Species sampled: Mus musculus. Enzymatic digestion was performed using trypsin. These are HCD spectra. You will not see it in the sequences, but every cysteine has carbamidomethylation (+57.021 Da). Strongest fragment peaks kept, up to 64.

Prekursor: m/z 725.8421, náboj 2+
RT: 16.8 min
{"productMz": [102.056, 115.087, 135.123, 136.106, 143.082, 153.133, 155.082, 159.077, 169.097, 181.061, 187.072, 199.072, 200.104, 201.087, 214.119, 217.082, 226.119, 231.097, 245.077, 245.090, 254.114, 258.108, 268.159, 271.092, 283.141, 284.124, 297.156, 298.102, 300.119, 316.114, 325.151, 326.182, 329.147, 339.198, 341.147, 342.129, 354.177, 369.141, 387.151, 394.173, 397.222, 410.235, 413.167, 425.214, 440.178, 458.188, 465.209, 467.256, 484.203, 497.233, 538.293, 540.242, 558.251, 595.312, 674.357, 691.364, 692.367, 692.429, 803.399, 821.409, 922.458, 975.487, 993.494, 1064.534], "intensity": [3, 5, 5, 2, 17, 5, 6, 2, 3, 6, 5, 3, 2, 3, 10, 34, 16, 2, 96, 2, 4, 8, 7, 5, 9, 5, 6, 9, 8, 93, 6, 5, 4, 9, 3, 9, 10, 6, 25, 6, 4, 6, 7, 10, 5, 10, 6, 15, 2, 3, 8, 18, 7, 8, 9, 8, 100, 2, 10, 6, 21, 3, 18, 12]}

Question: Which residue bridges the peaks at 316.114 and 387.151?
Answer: That is a gap of 71.037, so it matches alanine (A) (residue mass 71.037).

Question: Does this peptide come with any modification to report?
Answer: Yes, it has a heavy SILAC label on K16.

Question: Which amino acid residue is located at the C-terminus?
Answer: Lysine, written K.

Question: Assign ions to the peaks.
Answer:
mz,ion
153.133,y1 +K[Label:13C(6)]
268.159,y2 +D
339.198,y3 +A
410.235,y4 +A
467.256,y5 +G
538.293,y6 +A
595.312,y7 +G
692.367,y8 +P
821.409,y9 +E
922.458,y10 +T
993.494,y11 +A
1064.534,y12 +A
245.077,b2 +DE
316.114,b3 +A
387.151,b4 +A
458.188,b5 +A
135.123,y1-18
136.106,y1-17
674.357,y8-18
803.399,y9-18
975.487,y11-18
298.102,b3-18
369.141,b4-18
440.178,b5-18
217.082,a2
115.087,int. AA-28
143.082,int. AA
155.082,int. PG
159.077,int. AD-28
187.072,int. AD
200.104,int. AGA
201.087,int. EA
214.119,int. AAA
226.119,int. PGA
231.097,int. TE
258.108,int. AAD
283.141,int. PGAG
284.124,int. EPG
354.177,int. PGAGA
425.214,int. PGAGAA
102.056,immonium E

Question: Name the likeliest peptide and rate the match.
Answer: DEAAAATEPGAGAADK[Label:13C(6)]
How sure: 99%

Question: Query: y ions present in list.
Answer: y1, y2, y3, y4, y5, y6, y7, y8, y9, y10, y11 and y12.

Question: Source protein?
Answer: Myristoylated alanine-rich C-kinase substrate (Marcks, P26645), residues 86 to 101.

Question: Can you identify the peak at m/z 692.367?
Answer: m/z 692.367 is due to y8, that is, the last 8 residues (PGAGAADK), charge 1+.

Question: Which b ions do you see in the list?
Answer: b2, b3, b4 and b5.